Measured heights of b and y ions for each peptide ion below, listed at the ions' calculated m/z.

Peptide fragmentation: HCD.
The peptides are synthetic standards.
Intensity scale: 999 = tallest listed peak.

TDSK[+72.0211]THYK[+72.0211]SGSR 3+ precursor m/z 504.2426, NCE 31
136.073 ... 104 immonium Y
175.119 ... 999 y1
217.082 ... 289 b2
303.142 ... 11 b5++
303.664 ... 15 y5++
304.114 ... 36 b3
319.172 ... 75 y3
406.204 ... 185 y4
453.725 ... 76 y7++
604.307 ... 143 y9++
605.278 ... 6 b5
606.321 ... 231 y5
647.823 ... 539 y10++
705.336 ... 260 y11++
769.384 ... 222 y6
906.443 ... 138 y7
1007.490 ... 151 y8
1207.607 ... 4 y9

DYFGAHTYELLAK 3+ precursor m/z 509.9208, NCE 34
147.113 ... 862 y1
218.150 ... 999 y2
279.098 ... 416 b2
331.234 ... 376 y3
444.318 ... 228 y4
487.769 ... 565 y8++
523.287 ... 104 y9++
551.798 ... 557 y10++
573.361 ... 114 y5
625.332 ... 828 y11++
736.424 ... 388 y6
837.472 ... 730 y7
974.531 ... 161 y8
1045.568 ... 48 y9
1102.589 ... 40 y10

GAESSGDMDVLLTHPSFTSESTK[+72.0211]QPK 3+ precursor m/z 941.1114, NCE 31
129.066 ... 999 b2
147.113 ... 219 y1
244.166 ... 460 y2
258.108 ... 296 b3
345.140 ... 184 b4
372.224 ... 152 y3
489.194 ... 10 b6
572.340 ... 39 y4
604.221 ... 34 b7
673.388 ... 26 y5
704.851 ... 14 y12++
707.319 ... 28 b14++
735.261 ... 6 b8
760.420 ... 79 y6
773.381 ... 91 y13++
823.905 ... 30 y14++
872.896 ... 3 b17++
880.447 ... 142 y15++
889.463 ... 103 y7
936.989 ... 132 y16++
949.357 ... 21 b10
976.495 ... 32 y8
986.523 ... 99 y17++
1031.457 ... 7 b20++
1044.036 ... 117 y18++
1077.542 ... 42 y9
1109.557 ... 131 y19++
1125.497 ... 7 b22++
1167.070 ... 76 y20++
1195.581 ... 223 y21++
1224.611 ... 11 y10
1239.097 ... 84 y22++
1282.613 ... 290 y23++
1311.643 ... 67 y11
1338.111 ... 8 b25++
1408.695 ... 465 y12
1545.754 ... 55 y13
1646.802 ... 86 y14
1872.970 ... 11 y16
1972.039 ... 8 y17